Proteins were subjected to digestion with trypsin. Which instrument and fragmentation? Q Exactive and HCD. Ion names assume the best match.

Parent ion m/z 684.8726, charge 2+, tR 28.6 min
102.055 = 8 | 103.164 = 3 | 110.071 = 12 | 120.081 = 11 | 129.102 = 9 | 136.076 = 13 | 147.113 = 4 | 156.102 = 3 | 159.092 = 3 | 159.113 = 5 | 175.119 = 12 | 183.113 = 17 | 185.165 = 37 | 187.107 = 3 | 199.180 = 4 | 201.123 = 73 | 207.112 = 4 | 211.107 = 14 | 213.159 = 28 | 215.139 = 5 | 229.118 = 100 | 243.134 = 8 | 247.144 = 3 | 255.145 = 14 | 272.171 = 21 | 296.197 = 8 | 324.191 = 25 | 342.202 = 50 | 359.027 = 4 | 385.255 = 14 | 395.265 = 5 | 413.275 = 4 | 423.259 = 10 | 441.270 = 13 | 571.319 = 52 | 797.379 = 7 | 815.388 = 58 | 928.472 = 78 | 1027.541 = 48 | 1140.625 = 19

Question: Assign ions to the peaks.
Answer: y1 +R 175.12, y2 +P 272.17, y3 +L 385.26, y5 +GE 571.32, y7 +EN[Deamidated] 815.39, y8 +L 928.47, y9 +V 1027.54, y10 +I 1140.63, b2 +EV 229.12, b3 +I 342.20, b4 +V 441.27, y2-NH3 255.15, y7-H2O 797.38, b2-H2O 211.11, b3-H2O 324.19, b4-H2O 423.26, a1 102.06, a2 201.12, a4 413.28, internal VI-CO 185.17, internal VI 213.16, internal LE-CO 215.14, internal LE 243.13

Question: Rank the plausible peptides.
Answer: EVIVLEN[Deamidated]GELPR, probability 98%

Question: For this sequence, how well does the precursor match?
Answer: Referenced to the computed m/z of 684.8721, the error is +0.7 ppm.

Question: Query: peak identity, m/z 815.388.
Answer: m/z 815.388 corresponds to y7, i.e. the last 7 residues (ENGELPR), charge 1+.

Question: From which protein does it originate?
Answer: Phenylacetate--CoA ligase (Cthe_2792, A3DJ62, Acetivibrio thermocellus), residues 413 to 424.

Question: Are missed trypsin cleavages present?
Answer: No, none.